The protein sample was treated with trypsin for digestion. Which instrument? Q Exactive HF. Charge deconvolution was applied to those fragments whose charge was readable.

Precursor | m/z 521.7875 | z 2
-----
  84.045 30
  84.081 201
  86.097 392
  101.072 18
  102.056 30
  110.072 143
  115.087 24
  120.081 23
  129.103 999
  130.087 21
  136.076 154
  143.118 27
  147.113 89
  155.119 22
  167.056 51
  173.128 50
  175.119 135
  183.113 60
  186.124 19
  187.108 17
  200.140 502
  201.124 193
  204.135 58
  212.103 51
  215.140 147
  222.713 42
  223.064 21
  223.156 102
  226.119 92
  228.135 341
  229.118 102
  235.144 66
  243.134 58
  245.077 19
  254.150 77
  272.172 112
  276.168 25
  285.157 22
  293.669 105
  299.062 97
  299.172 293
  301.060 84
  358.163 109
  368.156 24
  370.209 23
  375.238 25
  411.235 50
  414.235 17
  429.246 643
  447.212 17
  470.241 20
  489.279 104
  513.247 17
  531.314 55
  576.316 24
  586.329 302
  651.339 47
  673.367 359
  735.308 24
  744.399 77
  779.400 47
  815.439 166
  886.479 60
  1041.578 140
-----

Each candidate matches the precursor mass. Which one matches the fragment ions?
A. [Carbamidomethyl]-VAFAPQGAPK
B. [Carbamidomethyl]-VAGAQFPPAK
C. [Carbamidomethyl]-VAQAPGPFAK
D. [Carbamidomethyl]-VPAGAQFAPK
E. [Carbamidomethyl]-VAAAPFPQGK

[Carbamidomethyl]-VAAAPFPQGK, candidate E. In terms of matched b and y ions, the counts are 5 for A, 5 for B, 4 for C, 3 for D and 11 for E.

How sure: probable
Fragment assignments:
m/z 84.05: Q-17 immonium
m/z 84.08: K-17 immonium
m/z 101.07: Q immonium
m/z 120.08: F immonium
m/z 129.10: a1
m/z 130.09: y1-17
m/z 147.11: y1
m/z 186.12: y2-18
m/z 187.11: y2-17
m/z 200.14: a2
m/z 204.14: y2
m/z 226.12: int. PQ
m/z 228.14: b2
m/z 299.17: b3
m/z 370.21: b4
m/z 411.24: y4-18
m/z 429.25: y4
m/z 470.24: int. PFPQ
m/z 576.32: y5
m/z 673.37: y6
m/z 744.40: y7
m/z 815.44: y8
m/z 886.48: y9